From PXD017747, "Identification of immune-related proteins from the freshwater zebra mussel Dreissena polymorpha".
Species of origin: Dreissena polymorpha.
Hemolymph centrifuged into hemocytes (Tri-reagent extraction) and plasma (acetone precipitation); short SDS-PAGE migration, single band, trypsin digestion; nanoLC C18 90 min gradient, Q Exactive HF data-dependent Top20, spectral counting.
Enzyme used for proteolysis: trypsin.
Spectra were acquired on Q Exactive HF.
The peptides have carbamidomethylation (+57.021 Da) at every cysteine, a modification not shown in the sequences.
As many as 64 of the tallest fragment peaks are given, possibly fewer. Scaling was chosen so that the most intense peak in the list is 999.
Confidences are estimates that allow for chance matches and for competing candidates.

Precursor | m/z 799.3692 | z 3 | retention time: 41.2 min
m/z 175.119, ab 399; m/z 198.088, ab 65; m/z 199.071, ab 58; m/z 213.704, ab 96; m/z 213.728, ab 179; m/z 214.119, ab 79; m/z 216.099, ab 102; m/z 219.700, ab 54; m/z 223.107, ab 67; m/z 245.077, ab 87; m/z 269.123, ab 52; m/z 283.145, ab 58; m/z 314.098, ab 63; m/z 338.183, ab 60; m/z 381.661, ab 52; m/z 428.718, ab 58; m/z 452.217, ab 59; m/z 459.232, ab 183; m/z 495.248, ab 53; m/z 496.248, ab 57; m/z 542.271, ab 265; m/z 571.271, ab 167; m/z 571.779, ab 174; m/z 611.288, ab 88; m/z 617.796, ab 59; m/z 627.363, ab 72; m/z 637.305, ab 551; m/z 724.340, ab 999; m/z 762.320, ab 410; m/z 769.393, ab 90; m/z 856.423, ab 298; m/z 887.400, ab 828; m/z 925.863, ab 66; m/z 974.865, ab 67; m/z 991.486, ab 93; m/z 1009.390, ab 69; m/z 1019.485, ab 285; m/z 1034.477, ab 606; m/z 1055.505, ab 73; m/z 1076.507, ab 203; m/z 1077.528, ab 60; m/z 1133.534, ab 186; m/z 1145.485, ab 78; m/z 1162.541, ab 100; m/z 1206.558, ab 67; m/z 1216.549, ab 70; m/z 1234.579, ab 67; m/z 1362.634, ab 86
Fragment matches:
175.119 y1 +R
338.183 y2 +Y
452.217 y3 +N
637.305 y6 +GGA
724.340 y7 +S
887.400 y8 +Y
1034.477 y9 +F
1162.541 y10 +Q
216.099 b2 +SQ
459.232 b4 +SR
769.393 b7 +PVN
856.423 b8 +S
428.718 b8++
1019.485 b9 +Y
1076.507 b10 +G
1133.534 b11 +G
1234.579 b12 +T
617.796 b12++
1362.634 b13 +Q
1145.485 y10-NH3
762.320 y14-NH3++
198.088 b2-H2O
199.071 b2-NH3
1216.549 b12-H2O
214.119 VN internal
Best match: SQSRPVNSYGGTQFYSGGANYR [99%]
Mods: none | Elemental formula: C103H150N32O35 | Precursor mass error: -3.5 ppm | Matched intensity: 74% | Bonds covered: 15 of 21 | Organism: Dreissena polymorpha | Neutral mass: 2395.086 Da | Order not fixed by the main ion series: S1-Q2, S3-R4, P5-N7, G17-A19